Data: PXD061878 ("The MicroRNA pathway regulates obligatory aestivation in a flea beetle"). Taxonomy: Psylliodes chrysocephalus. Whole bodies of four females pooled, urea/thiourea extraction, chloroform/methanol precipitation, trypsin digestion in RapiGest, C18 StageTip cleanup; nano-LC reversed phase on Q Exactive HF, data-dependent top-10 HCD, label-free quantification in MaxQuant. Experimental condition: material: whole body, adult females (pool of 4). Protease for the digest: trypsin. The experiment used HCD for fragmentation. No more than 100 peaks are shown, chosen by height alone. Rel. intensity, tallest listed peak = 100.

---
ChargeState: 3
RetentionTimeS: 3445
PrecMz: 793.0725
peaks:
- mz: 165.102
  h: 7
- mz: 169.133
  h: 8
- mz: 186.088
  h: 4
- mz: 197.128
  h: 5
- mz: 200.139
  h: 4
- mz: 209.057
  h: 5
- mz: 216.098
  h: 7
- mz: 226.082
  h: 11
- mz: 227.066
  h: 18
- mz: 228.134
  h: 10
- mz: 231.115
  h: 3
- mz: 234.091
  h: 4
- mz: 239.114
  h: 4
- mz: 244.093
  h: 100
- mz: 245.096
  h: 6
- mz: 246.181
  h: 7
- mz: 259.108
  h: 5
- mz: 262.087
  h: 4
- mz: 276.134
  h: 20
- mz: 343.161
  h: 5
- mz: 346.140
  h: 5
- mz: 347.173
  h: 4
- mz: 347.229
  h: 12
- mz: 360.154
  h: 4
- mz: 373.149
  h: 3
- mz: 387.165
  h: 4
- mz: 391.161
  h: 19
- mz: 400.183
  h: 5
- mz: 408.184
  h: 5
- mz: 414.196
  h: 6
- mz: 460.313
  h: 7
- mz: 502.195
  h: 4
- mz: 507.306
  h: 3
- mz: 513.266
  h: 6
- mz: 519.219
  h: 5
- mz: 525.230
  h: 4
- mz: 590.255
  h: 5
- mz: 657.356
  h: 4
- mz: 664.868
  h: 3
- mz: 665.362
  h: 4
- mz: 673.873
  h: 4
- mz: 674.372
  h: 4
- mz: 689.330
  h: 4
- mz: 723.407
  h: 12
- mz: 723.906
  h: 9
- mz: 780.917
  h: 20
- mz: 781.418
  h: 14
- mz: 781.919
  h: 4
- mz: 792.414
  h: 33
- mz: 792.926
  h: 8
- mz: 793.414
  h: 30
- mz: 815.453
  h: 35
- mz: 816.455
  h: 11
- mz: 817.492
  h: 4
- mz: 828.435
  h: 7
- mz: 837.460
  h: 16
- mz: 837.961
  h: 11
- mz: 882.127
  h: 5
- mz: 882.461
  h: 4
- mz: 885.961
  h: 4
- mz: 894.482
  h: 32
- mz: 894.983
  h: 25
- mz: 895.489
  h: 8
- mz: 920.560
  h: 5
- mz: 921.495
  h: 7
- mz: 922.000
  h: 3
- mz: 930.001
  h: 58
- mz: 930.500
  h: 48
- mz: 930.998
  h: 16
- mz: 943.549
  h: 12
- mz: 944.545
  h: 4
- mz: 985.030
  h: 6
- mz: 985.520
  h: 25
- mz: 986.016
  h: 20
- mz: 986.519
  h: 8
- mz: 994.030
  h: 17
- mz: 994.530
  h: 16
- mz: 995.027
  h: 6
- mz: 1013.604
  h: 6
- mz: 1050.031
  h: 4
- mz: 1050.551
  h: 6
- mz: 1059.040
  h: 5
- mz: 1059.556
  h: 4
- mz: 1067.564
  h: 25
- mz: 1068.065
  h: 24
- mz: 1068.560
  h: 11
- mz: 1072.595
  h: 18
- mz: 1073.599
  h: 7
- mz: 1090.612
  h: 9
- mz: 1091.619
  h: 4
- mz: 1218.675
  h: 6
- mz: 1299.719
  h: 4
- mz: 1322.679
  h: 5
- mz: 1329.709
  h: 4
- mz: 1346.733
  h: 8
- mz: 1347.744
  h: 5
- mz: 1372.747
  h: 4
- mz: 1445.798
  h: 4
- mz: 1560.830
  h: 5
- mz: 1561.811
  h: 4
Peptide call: DQFQANLDVQQFKPEEITVK
Match probability: 0.99
PTMs: none; Monoisotopic mass: 2376.1961 Da; Bonds covered: 15 of 19; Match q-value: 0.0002; Precursor neutral mass: 2376.196 Da; Order not fixed by the main ion series: D1-Q2, P14-E16, V19-K20
Explained peaks:
186.088 AN internal
200.139 NL-CO internal
216.098 a2
226.082 b2-H2O
227.066 b2-NH3
228.134 NL internal
244.093 b2
245.096 b2 M+1
246.181 y2
276.134 QF internal
343.161 NLD internal
347.173 FQA internal
347.229 y3
373.149 b3-H2O
391.161 b3
414.196 ANLD internal
460.313 y4
502.195 b4-NH3
519.219 b4
590.255 b5
664.868 y11-H2O++
665.362 y11-NH3++
673.873 y11++
674.372 y11++ M+1
723.407 y12++
723.906 y12++ M+1
780.917 y13++
781.418 y13++ M+1
781.919 y13++ M+2
815.453 y7
816.455 y7 M+1
837.460 y14++
837.961 y14++ M+1
885.961 y15-NH3++
894.482 y15++
894.983 y15++ M+1
895.489 y15++ M+2
921.495 y16-NH3++
922.000 y16-NH3++ M+1
930.001 y16++
930.500 y16++ M+1
930.998 y16++ M+2
943.549 y8
944.545 y8 M+1
985.030 y17-H2O++
985.520 y17-NH3++
986.016 y17-NH3++ M+1
986.519 y17-NH3++ M+2
994.030 y17++
994.530 y17++ M+1
995.027 y17++ M+2
1067.564 y18++
1068.065 y18++ M+1
1068.560 y18++ M+2
1072.595 y9-H2O
1073.599 y9-H2O M+1
1090.612 y9
1091.619 y9 M+1
1218.675 y10
1329.709 y11-NH3
1346.733 y11
1347.744 y11 M+1
1445.798 y12
1560.830 y13